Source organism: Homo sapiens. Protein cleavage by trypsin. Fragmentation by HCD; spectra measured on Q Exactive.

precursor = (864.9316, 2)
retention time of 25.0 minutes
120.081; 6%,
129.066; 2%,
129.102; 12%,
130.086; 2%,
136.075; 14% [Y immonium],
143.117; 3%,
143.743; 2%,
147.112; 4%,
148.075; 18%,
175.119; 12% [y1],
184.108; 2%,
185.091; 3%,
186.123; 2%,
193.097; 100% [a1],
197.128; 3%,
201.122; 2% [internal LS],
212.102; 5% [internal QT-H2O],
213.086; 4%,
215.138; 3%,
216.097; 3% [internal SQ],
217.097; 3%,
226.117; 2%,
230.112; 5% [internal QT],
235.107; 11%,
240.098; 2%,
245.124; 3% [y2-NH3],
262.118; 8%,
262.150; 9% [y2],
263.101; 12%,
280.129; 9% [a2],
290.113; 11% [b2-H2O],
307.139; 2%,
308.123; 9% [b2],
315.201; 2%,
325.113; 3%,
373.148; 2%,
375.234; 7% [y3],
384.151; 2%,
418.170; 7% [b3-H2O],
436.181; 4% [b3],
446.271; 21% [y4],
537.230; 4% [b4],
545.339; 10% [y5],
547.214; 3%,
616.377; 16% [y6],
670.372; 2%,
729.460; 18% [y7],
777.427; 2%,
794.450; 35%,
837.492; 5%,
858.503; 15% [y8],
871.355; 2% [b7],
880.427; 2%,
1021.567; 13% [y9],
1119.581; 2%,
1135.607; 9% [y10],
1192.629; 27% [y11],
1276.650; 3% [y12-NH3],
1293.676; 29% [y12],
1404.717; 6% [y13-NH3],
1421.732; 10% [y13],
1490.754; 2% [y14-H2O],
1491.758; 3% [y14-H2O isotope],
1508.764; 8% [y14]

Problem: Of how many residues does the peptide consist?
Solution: The peptide is 15 residues long.

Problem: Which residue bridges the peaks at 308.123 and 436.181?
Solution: Here the gap is 128.058, a match for glutamine (Q) with its residue mass of 128.059.

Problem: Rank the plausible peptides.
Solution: (+57.02)-YSQTGNYELAVALSR
Confidence: 0.85

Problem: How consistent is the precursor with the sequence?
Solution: The calculated m/z equals 864.9312; accordingly, the error equals +0.5 ppm.